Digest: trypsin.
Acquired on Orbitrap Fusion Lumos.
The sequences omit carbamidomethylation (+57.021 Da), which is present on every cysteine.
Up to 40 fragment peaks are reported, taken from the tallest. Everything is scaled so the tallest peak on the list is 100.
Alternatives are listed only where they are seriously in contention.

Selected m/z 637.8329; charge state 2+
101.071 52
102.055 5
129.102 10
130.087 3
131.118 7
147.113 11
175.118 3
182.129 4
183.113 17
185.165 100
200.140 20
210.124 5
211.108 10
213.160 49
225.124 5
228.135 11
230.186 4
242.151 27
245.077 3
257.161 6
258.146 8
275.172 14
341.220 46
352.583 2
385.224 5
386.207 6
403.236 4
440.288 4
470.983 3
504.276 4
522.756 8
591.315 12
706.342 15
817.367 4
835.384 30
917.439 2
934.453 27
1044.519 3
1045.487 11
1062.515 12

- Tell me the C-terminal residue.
  K (lysine).

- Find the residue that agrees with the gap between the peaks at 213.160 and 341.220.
  The separation is 128.060, consistent with glutamine (Q) at residue mass 128.059.

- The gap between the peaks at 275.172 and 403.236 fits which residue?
  The residue mass of glutamine (Q) is 128.059, which matches the gap of 128.064.

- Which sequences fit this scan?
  {"VLQVEDSTQQK": 0.99}

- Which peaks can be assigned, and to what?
  - Imm-Q, 101.071
- Imm-E, 102.055
- y1-H2O, 129.102
- y1-NH3, 130.087
- y1, 147.113
- a2, 185.165
- int QV-CO, 200.140
- b2, 213.160
- int QV, 228.135
- int LQ, 242.151
- int ED, 245.077
- y2-H2O, 257.161
- y2-NH3, 258.146
- y2, 275.172
- b3, 341.220
- y3-H2O, 385.224
- y3-NH3, 386.207
- y3, 403.236
- b4, 440.288
- y4, 504.276
- y9-H2O²⁺, 522.756
- y5, 591.315
- y6, 706.342
- y7-H2O, 817.367
- y7, 835.384
- y8-NH3, 917.439
- y8, 934.453
- y9-NH3, 1045.487
- y9, 1062.515

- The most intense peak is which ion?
  The signal at m/z 185.165 corresponds to a2, namely the first 2 residues (VL), charge 1+, minus CO.

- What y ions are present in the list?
  y1, y2, y3, y4, y5, y6, y7, y8 and y9.